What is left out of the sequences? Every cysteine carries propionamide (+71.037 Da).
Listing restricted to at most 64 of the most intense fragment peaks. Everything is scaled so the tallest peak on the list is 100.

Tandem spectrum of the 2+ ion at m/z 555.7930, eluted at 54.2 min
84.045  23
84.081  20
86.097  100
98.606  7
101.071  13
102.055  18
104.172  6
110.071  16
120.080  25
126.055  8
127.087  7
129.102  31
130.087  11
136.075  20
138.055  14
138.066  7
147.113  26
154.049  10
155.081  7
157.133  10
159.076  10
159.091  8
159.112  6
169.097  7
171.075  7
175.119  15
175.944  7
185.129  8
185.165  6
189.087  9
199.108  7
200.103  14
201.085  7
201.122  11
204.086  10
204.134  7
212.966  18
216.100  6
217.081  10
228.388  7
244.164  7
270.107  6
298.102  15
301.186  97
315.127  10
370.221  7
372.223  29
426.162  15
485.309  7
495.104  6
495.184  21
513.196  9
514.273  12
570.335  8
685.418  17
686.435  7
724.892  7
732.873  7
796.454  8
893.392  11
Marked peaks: 86.097 = L/I immonium; 301.186 = y3; 129.102 = y1-H2O; 372.223 = y4; 147.113 = y1; 84.045 = a1; 495.184 = b5-H2O; 84.081 = K-NH3 immonium; 685.418 = y7; 298.102 = b3; 426.162 = b4; 200.103 = AQ internal; 101.071 = Q immonium; 130.087 = y1-NH3; 201.122 = SL internal; 315.127 = DAQ internal; 157.133 = LA-CO internal; 513.196 = b5; 185.129 = LA internal; 796.454 = y8-NH3; 485.309 = y5; 169.097 = AP internal; 204.134 = y2; 127.087 = PG-CO internal; 155.081 = PG internal; 270.107 = a3
Suggested sequence: (pyro)-QDAQSLLAPGK
Conf.: 99%
Monoisotopic mass: 1109.5717 Da
Precursor error: -0.2 ppm
Explained intensity: 61%
Bonds covered: 8 of 10
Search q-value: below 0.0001
Protein's organism: Bos taurus
Observed mass: 1109.571 Da
Order not fixed by the main ion series: Q1-A3

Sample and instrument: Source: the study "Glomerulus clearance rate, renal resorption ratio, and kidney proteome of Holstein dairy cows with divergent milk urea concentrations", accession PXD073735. The sample is from Bos taurus. The protease here was trypsin. Measurements were performed with Q Exactive HF as the instrument.